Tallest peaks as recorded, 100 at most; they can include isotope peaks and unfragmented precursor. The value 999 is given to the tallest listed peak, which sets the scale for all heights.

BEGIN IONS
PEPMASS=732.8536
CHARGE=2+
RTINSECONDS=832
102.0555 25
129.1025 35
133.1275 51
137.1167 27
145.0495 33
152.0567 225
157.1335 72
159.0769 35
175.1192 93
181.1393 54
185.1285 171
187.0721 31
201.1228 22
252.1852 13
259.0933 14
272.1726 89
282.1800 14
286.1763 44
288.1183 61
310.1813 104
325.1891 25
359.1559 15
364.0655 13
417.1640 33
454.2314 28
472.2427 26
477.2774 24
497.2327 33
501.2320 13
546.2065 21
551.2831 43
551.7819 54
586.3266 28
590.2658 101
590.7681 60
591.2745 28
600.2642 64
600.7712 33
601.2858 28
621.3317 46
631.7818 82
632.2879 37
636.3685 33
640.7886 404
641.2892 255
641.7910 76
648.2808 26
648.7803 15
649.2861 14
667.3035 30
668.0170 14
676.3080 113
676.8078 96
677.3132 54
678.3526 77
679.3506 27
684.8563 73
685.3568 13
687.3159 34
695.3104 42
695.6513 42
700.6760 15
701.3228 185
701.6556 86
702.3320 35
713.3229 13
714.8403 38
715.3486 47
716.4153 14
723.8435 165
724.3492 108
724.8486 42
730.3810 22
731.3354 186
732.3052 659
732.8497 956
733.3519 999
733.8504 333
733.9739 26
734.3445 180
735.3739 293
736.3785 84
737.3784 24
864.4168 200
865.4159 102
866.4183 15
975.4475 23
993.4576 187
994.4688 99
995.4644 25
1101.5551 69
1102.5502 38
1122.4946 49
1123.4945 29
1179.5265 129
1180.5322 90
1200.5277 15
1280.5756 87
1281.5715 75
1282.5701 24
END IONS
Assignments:
ion	m/z
y1+ +R	175.12
y4+ +SSK	477.28
y6+ +GS	621.33
y7+ +G	678.35
y8+ +G	735.37
y9+ +E	864.42
y10+ +E	993.46
y10++	497.23
y11+ +E	1122.49
y12+ +G	1179.53
y12++	590.27
y13+ +T	1280.58
y13++	640.79
y14++ +A	676.31
b2+ +LA	185.13
b3+ +T	286.18
b5+ +GE	472.24
b6+ +E	601.29
y10-H2O+	975.45
y13-H2O++	631.78
y14-H2O++	667.30
b4-H2O+	325.19
b5-H2O+	454.23
a2+	157.13
parent-H2O++	723.84
parent++	732.85
internal-TG	159.08
internal-GE	187.07
internal-EE	259.09
internal-TGE	288.12
internal-ATGE	359.16
internal-TGEE	417.16
imm E	102.06
y12++ isotope	590.77
y12++ 2nd isotope	591.27
y13-H2O++ isotope	632.29
y13++ isotope	641.29
y13++ 2nd isotope	641.79
y14++ isotope	676.81
y14++ 2nd isotope	677.31
y7+ isotope	679.35
parent-H2O++ isotope	724.35
parent-H2O++ 2nd isotope	724.85
parent++ isotope	733.35
parent++ 2nd isotope	733.85
y8+ isotope	736.38
y8+ 2nd isotope	737.38
y9+ isotope	865.42
y9+ 2nd isotope	866.42
y10+ isotope	994.47
y10+ 2nd isotope	995.46
y11+ isotope	1123.49
y12+ isotope	1180.53
y13+ isotope	1281.57
y13+ 2nd isotope	1282.57
Candidate: LATGEEEGGGSSSKR (confident, 99%)
Chemical formula: C57H97N19O26 | Calculated mass: 1463.6852 Da | Precursor error: +5.1 ppm | Bond coverage: 11 of 14 | Protein: Tyrosine-protein kinase ABL1 (ABL1, P00519) | Taxon: Homo sapiens | Precursor neutral mass: 1463.693 Da

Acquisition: This sample is of Homo sapiens origin. The sample: extract: whole proteome; method: triplex SILAC (light/medium/heavy), basic reversed-phase fractionation, Q Exactive; silac mix: light DMSO, medium lenalidomide 1 uM, heavy lenalidomide 10 uM; fraction: 03. Enzyme: trypsin. The spectra were recorded with HCD fragmentation.